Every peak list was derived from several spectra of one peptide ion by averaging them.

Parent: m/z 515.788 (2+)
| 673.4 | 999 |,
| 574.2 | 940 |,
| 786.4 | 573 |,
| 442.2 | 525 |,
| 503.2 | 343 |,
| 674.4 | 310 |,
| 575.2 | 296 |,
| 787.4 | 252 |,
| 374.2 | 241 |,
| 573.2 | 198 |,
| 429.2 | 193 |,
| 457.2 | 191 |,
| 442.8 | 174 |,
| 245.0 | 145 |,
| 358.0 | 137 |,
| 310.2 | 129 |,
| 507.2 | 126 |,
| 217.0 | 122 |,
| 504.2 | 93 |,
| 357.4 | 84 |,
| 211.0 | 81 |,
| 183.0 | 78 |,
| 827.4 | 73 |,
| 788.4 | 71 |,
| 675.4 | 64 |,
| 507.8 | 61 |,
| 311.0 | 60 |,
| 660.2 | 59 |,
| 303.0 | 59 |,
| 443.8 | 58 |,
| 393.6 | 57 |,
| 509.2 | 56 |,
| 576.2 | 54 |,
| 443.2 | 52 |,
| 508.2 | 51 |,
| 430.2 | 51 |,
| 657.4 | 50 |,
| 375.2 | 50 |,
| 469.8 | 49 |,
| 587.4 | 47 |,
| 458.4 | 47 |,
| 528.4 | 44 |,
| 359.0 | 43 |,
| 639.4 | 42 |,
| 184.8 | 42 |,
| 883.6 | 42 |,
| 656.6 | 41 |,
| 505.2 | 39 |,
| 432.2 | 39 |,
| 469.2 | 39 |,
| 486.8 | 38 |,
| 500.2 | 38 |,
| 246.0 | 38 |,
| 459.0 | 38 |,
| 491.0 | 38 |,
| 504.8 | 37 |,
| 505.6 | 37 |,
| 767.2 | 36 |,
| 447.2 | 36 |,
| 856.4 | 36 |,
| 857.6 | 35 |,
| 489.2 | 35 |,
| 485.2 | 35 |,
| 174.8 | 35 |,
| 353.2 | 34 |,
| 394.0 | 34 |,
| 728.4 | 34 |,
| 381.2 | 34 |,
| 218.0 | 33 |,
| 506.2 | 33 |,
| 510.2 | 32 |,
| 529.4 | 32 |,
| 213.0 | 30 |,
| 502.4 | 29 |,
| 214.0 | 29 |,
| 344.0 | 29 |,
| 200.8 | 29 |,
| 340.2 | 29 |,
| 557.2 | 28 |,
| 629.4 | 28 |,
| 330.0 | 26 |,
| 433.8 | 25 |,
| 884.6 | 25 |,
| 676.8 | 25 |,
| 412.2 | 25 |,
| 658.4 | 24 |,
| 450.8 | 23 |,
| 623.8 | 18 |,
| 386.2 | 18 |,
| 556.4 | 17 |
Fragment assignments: 217.0 [a2] | 245.0 [b2] | 340.2 [b3-H2O] | 374.2 [y3] | 375.2 [y3 13C] | 429.2 [a4] | 442.2 [y8²⁺] | 457.2 [b4] | 458.4 [b4 13C] | 485.2 [y4-H2O] | 503.2 [y4] | 504.2 [y4 13C] | 557.2 [y5-NH3] | 574.2 [y5] | 575.2 [y5 13C] | 673.4 [y6] | 674.4 [y6 13C] | 728.4 [b7] | 786.4 [y7] | 787.4 [y7 13C] | 856.4 [b8]
Peptide: FPIVAEAQR
Assignment confidence: very strong, 99%
Intensity explained: 62%
Order taken from the database: none

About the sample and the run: The sample was prepared from Danio rerio. Fragmentation used: CID. MS2 resolution: low (0.5 m/z tolerance).